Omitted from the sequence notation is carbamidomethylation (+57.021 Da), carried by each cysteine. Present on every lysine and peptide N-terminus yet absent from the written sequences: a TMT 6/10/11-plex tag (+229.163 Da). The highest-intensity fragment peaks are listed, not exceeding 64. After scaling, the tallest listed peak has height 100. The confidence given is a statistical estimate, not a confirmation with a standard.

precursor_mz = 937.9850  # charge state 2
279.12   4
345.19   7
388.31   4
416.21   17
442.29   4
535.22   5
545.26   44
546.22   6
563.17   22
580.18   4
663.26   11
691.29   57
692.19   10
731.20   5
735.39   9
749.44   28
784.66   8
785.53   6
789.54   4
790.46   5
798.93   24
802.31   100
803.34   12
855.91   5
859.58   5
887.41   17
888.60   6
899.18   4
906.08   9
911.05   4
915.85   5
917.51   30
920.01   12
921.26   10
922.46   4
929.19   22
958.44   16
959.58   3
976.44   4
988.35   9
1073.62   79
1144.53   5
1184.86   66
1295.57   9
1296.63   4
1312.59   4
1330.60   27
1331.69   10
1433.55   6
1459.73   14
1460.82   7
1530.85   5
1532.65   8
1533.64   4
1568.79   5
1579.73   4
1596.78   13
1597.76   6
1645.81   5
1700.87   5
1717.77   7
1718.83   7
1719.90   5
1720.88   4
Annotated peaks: 345.19 (y3) | 545.26 (y5) | 731.20 (y7) | 802.31 (y8) | 917.51 (y9) | 988.35 (y10) | 1459.73 (y14) | 416.21 (b1) | 563.17 (b2) | 691.29 (b3) | 887.41 (b5) | 958.44 (b6) | 1073.62 (b7) | 1144.53 (b8) | 1330.60 (b10) | 1530.85 (b12) | 1700.87 (b14) | 1295.57 (y13-NH3) | 388.31 (a1) | 663.26 (a3) | 859.58 (a5) | 929.19 (prec-H2O^2+) | 692.19 (b3 isotope) | 803.34 (y8 isotope) | 888.60 (b5 isotope) | 959.58 (b6 isotope) | 1296.63 (y13-NH3 isotope) | 1331.69 (b10 isotope) | 1460.82 (y14 isotope)
Assignment: WFQPVAN[Deamidated]AADAEAVR
Probability correct: 0.99
Other candidates: -
Modifications: deamidation on N7 | Calculated monoisotopic mass: 1873.9526 Da | Mass error: +1.5 ppm | Backbone bonds with an ion: 10 of 14 | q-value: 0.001 | Precursor neutral mass: 1873.955 Da | Order not fixed by the main ion series: P4-V5, A9-D10, A11-E12, A13-V14

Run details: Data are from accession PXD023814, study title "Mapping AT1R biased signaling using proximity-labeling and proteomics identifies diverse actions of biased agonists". Source species: Homo sapiens. Digestion enzyme: trypsin. Fragmented using CID. MS2 resolution: low (0.5 m/z tolerance).